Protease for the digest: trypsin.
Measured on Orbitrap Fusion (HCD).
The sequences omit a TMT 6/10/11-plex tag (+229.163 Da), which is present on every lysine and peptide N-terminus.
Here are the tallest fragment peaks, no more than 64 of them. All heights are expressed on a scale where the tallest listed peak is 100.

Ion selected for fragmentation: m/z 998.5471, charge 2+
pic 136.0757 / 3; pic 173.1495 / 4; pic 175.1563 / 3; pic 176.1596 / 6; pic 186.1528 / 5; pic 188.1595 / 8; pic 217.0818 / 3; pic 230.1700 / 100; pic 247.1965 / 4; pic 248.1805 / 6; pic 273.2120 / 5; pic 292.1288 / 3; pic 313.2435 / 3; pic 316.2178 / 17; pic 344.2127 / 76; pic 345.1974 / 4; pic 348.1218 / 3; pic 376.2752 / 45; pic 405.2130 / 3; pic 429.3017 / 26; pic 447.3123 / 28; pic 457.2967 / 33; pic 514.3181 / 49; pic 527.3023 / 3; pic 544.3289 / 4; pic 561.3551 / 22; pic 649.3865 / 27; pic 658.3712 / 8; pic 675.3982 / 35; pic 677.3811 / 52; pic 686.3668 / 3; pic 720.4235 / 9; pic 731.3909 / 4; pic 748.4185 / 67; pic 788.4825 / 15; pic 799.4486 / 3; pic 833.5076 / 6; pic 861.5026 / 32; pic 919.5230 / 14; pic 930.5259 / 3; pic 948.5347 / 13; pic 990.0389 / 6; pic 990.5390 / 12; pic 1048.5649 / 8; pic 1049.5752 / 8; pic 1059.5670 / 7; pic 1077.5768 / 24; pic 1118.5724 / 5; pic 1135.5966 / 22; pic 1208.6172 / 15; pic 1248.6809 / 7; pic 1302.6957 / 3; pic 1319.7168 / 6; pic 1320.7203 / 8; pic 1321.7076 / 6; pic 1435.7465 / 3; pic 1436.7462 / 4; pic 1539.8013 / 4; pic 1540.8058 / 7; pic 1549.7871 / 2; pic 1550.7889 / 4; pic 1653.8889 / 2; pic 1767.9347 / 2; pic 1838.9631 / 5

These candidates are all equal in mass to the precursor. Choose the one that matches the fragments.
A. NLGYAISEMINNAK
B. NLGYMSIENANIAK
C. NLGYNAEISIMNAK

A
b and y ion matches: 23 for A, 9 for B and 11 for C.

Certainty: 99%
What each peak is: 230.1700 [whole tag], 344.2127 [b1], 748.4185 [b5], 677.3811 [b4], 514.3181 [b3], 376.2752 [y1], 675.3982 [y4], 457.2967 [b2], 861.5026 [b6], 447.3123 [y2], 649.3865 [a4], 429.3017 [a2], 1077.5768 [b8], 561.3551 [y3], 1135.5966 [y8], 316.2178 [a1], 1208.6172 [b9], 788.4825 [y5], 919.5230 [y6], 948.5347 [b7], 990.5390 [p-NH3(2+) 13C], 720.4235 [a5], 1049.5752 [a8], 658.3712 [y4-NH3], 1048.5649 [y7], 1320.7203 [y10 13C], 1248.6809 [y9], 1540.8058 [y12 13C], 1059.5670 [b8-H2O], 1321.7076 [b10], 1319.7168 [y10], 833.5076 [a6], 990.0389 [p-NH3(2+)], 1118.5724 [y8-NH3], 1539.8013 [y12], 1550.7889 [b12 13C], 1436.7462 [b11 13C], 544.3289 [y3-NH3], 731.3909 [b5-NH3], 348.1218 [int(SEM)], 136.0757 [imm(Y)], 292.1288 [int(GYA)], 1435.7465 [b11], 217.0818 [int(SE)], 930.5259 [b7-H2O], 405.2130 [int(LGYA)], 1302.6957 [y10-NH3], 1549.7871 [b12]